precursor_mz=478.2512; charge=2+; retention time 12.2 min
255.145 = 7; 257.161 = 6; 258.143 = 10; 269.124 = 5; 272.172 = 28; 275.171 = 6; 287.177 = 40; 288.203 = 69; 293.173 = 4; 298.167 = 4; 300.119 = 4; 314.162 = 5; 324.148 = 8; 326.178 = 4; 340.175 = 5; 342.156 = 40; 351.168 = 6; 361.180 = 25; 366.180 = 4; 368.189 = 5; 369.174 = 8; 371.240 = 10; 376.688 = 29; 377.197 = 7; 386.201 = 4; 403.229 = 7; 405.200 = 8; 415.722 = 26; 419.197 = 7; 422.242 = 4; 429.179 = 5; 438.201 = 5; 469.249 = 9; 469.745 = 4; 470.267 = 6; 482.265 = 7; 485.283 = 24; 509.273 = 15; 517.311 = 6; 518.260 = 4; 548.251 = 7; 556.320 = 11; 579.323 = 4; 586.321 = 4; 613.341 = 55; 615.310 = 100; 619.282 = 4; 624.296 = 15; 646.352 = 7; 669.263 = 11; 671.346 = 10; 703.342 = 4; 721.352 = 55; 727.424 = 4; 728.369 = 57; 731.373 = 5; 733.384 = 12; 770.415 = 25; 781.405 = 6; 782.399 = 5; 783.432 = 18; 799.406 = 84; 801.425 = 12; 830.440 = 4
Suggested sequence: GVADGANVPR
Chance of being right: 99%
Alternatives: none in contention
PTMs: none; Molecular formula: C39H66N14O14; Calculated mass: 954.4883 Da; From protein: tRNA threonylcarbamoyladenosine biosynthesis protein TsaE (MXAN_4348, Q1D4A2); Residues: 45-54; Protein's organism: Myxococcus xanthus; Order not shown by the fragments: G1-V2, P9-R10
Peaks accounted for:
799.406,y8
728.369,y7
613.341,y6
272.172,y2
485.283,y4
556.320,y5
371.240,y3
469.249,precursor-H2O^2
255.145,y2-NH3
Likely interfering peptide: QKELSQPDSFQK (3+), giving b2 257.161, y2 275.171, b3 386.201, y3 422.242, y4 509.273, b5 586.321, y5 624.296, y6 721.352

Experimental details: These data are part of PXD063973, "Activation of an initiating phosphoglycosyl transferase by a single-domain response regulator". Source species: Myxococcus xanthus DK 1622. Sample details: strain: DK1622 background; material: cells. Proteins were subjected to digestion with trypsin. The fragmentation method was HCD, and the measurements were made on Orbitrap Exploris 480.